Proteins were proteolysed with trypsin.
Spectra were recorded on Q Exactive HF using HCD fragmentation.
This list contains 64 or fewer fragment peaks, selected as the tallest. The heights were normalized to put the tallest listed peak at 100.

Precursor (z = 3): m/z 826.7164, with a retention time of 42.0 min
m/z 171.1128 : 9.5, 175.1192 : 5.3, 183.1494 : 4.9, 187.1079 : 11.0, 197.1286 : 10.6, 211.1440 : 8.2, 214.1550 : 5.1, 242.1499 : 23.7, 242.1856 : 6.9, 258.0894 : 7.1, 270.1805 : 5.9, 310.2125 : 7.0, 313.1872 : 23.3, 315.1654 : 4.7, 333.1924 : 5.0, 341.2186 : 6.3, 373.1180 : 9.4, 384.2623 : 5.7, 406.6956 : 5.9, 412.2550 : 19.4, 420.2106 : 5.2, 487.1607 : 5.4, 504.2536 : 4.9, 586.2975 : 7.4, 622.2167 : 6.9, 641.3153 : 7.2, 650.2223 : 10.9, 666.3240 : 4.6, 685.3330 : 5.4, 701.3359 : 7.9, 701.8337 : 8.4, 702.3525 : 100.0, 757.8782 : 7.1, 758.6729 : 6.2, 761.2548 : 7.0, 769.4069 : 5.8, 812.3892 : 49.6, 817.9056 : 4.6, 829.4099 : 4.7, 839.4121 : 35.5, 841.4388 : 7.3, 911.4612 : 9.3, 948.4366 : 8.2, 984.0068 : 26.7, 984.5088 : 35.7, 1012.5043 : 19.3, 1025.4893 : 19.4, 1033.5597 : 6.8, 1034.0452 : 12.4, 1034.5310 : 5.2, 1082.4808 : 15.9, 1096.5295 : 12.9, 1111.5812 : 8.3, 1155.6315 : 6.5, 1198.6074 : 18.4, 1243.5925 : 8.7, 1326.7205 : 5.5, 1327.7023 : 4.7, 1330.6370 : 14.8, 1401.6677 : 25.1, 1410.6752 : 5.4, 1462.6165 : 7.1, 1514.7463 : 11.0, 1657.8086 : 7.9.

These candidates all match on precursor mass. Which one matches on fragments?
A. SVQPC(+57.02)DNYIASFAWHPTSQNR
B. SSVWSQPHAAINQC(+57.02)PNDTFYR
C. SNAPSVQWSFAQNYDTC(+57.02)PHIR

The answer is SVQPC(+57.02)DNYIASFAWHPTSQNR, option A. Matched b and y ions by option: 16 for A, 3 for B and 1 for C.

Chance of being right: 0.99
Marked peaks: 175.1192 -> y1 | 504.2536 -> y4 | 702.3525 -> y6 | 839.4121 -> y7 | 420.2106 -> y7++ | 1025.4893 -> y8 | 1096.5295 -> y9 | 1243.5925 -> y10 | 1330.6370 -> y11 | 1401.6677 -> y12 | 701.3359 -> y12++ | 1514.7463 -> y13 | 757.8782 -> y13++ | 1082.4808 -> y18++ | 187.1079 -> b2 | 315.1654 -> b3 | 685.3330 -> y6-NH3 | 373.1180 -> PC(+57.02)D internal | 487.1607 -> PC(+57.02)DN internal | 650.2223 -> PC(+57.02)DNY internal | 701.8337 -> y12++ M+1